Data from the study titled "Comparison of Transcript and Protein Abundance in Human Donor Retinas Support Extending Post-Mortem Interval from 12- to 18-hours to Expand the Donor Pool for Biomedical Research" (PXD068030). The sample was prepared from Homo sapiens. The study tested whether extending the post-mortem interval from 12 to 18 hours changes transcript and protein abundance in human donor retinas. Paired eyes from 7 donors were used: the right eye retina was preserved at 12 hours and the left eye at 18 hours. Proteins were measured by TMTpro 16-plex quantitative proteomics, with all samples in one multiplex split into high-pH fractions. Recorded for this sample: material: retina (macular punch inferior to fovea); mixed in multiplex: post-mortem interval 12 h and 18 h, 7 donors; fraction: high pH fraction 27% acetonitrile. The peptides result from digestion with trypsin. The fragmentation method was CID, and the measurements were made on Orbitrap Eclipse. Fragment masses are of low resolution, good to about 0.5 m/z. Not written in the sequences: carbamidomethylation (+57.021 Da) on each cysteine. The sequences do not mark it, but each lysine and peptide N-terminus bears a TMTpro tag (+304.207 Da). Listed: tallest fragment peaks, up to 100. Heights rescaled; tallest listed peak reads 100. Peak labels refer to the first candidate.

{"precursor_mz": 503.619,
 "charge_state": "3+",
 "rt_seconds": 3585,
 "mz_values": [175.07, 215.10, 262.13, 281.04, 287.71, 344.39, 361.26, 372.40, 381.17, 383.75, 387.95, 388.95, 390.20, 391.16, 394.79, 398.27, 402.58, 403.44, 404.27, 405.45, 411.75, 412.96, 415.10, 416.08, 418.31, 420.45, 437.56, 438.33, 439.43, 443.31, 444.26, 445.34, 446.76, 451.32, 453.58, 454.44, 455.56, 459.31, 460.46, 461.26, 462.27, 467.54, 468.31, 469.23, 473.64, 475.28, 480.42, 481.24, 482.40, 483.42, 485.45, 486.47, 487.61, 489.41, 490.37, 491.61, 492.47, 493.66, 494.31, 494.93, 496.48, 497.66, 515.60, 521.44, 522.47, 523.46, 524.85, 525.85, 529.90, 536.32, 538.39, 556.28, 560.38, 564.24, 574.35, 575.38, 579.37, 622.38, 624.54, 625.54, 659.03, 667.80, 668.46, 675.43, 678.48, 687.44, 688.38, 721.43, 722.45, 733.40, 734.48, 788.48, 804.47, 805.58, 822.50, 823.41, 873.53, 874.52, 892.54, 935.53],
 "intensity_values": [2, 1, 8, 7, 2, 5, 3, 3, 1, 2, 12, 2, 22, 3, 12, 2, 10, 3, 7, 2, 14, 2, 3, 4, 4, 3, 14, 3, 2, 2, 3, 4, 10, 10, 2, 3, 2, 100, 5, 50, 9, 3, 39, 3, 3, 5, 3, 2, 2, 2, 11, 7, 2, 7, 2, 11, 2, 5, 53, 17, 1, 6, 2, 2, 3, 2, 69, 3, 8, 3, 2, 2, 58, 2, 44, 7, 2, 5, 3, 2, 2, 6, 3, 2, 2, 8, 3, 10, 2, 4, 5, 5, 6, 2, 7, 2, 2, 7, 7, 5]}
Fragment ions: {"y2": 262.13, "y3": 390.20, "y4": 461.26, "y6": 687.44, "y7": 788.48, "y7²⁺": 394.79, "b3": 622.38, "b4": 721.43, "b5": 822.50, "b5²⁺": 411.75, "b6": 935.53, "b6²⁺": 468.31, "b7²⁺": 524.85, "b8²⁺": 560.38, "b5-H2O": 804.47, "b5-H2O²⁺": 402.58, "b6-H2O²⁺": 459.31, "y5 or y10²⁺": 574.35, "y3 iso1": 391.16, "y4 iso1": 462.27, "y6 iso1": 688.38, "b4 iso1": 722.45, "b5-H2O iso1": 805.58, "b5 iso1": 823.41}
Rank 1: GEMVTILAQSR
Probability: 0.99
Mods: only the fixed ones; Elemental formula: C58[13C]7H114N16[15N]2O20S; Bond coverage: 7 of 10; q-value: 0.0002; Precursor neutral mass: 1507.835 Da